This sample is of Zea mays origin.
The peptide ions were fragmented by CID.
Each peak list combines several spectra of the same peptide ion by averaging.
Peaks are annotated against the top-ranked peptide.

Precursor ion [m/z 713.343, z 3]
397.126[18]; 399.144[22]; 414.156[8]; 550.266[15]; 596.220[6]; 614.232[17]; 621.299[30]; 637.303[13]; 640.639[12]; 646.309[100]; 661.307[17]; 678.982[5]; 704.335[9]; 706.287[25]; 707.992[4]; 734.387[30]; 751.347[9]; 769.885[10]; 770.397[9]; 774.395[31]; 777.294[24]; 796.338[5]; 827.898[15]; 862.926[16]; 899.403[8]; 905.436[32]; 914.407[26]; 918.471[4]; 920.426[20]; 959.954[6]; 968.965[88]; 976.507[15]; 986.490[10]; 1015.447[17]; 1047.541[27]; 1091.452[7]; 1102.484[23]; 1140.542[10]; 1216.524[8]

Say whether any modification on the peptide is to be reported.
No, none.

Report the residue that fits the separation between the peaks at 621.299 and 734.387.
The residue mass of leucine or isoleucine (L/I) is 113.084, which matches the gap of 113.088.

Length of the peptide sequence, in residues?
Residue count: 19.

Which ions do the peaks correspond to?
b(4)-NH3+	397.13
internal-PDAD	399.14
b(4)+	414.16
y(4)+	550.27
internal-PDADSQ	614.23
y(5)+	621.30
y(17)+++	646.31
y(6)+	734.39
y(13)++	769.89
y(13)++ isotope	770.40
y(15)++	862.93
y(16)++	920.43
y(17)-H2O++	959.95
y(17)++	968.97
y(8)+	976.51
y(9)+	1047.54
b(10)+	1091.45

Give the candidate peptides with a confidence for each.
SNPDADSQYLAELLAEHHK [very strong, 99%]